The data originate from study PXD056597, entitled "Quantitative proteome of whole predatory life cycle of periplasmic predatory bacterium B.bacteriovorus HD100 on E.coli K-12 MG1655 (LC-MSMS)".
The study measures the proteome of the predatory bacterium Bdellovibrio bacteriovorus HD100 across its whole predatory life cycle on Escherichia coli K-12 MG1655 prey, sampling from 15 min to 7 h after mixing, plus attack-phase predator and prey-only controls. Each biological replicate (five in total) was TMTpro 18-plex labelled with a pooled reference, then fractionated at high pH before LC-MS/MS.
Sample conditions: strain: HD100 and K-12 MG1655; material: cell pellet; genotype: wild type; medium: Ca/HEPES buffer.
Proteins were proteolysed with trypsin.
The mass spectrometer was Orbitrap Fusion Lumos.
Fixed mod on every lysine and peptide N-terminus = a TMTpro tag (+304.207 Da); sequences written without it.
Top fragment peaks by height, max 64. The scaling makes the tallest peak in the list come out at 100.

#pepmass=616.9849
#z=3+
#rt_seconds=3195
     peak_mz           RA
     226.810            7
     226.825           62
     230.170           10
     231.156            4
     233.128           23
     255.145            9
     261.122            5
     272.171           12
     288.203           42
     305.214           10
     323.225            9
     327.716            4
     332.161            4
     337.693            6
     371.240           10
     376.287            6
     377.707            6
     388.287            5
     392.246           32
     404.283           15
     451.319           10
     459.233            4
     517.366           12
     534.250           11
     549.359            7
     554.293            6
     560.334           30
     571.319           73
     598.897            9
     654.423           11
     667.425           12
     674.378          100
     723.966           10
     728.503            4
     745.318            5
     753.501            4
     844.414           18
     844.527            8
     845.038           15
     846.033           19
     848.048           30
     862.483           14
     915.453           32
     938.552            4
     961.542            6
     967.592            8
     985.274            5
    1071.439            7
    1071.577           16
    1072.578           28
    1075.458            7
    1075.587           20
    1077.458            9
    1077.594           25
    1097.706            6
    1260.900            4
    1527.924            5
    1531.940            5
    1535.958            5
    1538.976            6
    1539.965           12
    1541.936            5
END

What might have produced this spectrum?
SPANPYAGTDPADLR
Confidence in the match: 99%
Other possibilities: n/a

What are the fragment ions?
y2 288.203, y5 571.319, y8 844.414, y9 915.453, b1 392.246, b3 560.334, b4 674.378, y5-NH3 554.293, PYA internal 332.161, intact tag 305.214

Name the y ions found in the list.
y2, y5, y8 and y9.

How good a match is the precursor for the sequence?
By calculation the m/z is 616.9852, which means an error of -0.5 ppm.

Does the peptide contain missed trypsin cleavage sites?
No.